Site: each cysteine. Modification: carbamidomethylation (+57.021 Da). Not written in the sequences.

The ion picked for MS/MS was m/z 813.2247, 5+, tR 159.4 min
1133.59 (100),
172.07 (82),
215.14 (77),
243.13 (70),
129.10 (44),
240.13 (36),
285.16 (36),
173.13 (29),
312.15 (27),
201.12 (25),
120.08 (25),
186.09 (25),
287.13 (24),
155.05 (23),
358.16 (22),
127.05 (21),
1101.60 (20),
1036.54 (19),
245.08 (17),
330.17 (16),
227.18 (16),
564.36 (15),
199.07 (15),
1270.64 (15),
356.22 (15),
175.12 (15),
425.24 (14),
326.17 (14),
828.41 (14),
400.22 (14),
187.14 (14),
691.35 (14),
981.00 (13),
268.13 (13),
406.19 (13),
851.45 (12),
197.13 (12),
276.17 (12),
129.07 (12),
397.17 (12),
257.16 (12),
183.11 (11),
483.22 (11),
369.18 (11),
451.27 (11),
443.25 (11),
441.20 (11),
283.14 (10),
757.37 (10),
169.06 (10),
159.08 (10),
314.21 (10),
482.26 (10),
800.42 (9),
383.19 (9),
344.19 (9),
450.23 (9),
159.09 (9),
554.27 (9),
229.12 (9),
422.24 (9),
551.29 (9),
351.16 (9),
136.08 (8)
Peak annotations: 1133.59 [y10], 172.07 [b2], 285.16 [b3], 312.15 [internal IES-H2O], 120.08 [Imm-F], 287.13 [internal TGQ], 155.05 [b2-NH3], 358.16 [internal LDE], 1036.54 [y9], 330.17 [internal IES], 564.36 [y4], 356.22 [internal ILE], 175.12 [y1], 400.22 [internal LTGQ], 981.00 [y18++], 268.13 [b3-NH3], 397.17 [b4-NH3], 257.16 [a3], 483.22 [b5-H2O], 451.27 [y3], 443.25 [internal IESI], 283.14 [internal PAN], 314.21 [internal SIL], 136.08 [Imm-Y]
Candidate peptides:
1. GNIESILELTGQLDEITFKPANHSALHPGQSAEIYLR: 0.90
Mods: none
Error: +0.3 ppm
Share of listed intensity explained: 44%
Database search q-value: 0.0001
Organism: Proteus mirabilis
Order not fixed by the main ion series: G1-N2, E4-K19, P20-H27, G29-E33, Y35-L36

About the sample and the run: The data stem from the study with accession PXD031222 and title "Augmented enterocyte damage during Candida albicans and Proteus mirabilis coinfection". The study's record names Candida albicans and Proteus mirabilis HI4320. Recorded for this sample: strain: HI4320; medium: KBM cell culture medium; treatment: none (unconditioned medium); time: 5 h. The peptides result from digestion with trypsin. Mass spectrometer used: Q Exactive HF.